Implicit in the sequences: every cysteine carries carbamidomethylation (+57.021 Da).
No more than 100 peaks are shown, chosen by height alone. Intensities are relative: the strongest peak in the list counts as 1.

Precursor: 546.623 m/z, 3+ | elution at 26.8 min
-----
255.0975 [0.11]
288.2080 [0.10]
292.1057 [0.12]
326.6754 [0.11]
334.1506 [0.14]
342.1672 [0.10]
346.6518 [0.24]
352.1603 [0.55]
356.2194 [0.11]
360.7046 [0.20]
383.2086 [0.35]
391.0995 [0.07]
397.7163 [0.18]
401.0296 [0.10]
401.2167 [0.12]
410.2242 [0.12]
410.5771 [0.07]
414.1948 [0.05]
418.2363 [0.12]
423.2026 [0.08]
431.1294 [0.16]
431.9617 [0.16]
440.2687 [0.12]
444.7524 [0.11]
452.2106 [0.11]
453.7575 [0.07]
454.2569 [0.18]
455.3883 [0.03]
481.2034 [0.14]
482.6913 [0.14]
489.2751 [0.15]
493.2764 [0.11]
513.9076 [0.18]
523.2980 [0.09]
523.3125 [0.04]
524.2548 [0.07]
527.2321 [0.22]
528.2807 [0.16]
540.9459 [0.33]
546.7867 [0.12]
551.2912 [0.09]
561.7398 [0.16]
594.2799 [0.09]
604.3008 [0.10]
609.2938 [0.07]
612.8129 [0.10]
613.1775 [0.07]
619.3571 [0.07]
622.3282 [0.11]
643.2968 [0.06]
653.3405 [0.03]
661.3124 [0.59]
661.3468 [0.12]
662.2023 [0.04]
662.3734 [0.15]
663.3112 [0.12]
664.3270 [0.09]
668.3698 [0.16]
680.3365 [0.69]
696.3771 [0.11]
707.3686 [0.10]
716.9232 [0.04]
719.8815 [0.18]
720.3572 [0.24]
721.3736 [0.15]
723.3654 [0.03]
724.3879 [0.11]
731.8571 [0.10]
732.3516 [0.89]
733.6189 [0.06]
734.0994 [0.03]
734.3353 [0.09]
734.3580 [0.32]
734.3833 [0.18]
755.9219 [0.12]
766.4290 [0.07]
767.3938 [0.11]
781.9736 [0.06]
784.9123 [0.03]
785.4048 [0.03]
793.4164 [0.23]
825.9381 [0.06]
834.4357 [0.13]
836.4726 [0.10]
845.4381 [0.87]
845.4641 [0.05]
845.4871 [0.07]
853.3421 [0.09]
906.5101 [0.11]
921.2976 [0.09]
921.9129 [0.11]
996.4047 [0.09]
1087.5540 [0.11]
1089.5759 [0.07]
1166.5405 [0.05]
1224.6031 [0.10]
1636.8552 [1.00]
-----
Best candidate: AKDVHEILADEELR
Estimated confidence: secure
Chemical formula: C70H116N20O25
Theoretical neutral mass: 1636.8420 Da
Bond coverage: 7 of 13
Protein match: Cbb3-type cytochrome c oxidase subunit (ccoP, Q57F00)
Assignments:
288.2080 y2+
352.1603 internal DVH
356.2194 internal EIL
444.7524 b8-H2O++
453.7575 b8++
481.2034 internal DVHE
489.2751 b9++
493.2764 internal HEIL
523.2980 a5+
528.2807 y4-H2O+
540.9459 precursor-NH3+++
551.2912 b5+
604.3008 y10-NH3++
612.8129 y10++
643.2968 y5-H2O+
653.3405 y11-H2O++
661.3124 y5+
663.3112 b6-NH3+
680.3365 b6+
723.3654 b13-H2O++
732.3516 y6+
793.4164 b7+
845.4381 y7+
906.5101 b8+
1087.5540 y9+
1224.6031 y10+

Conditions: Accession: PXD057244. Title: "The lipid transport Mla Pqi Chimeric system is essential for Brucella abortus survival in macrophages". The sample under study is from Brucella abortus. Recorded for this sample: material: cell lysate; extract: Strep-tag affinity pull-down of MpcA (MagStrep XT beads). Digestion: trypsin. Spectra were acquired on timsTOF Pro.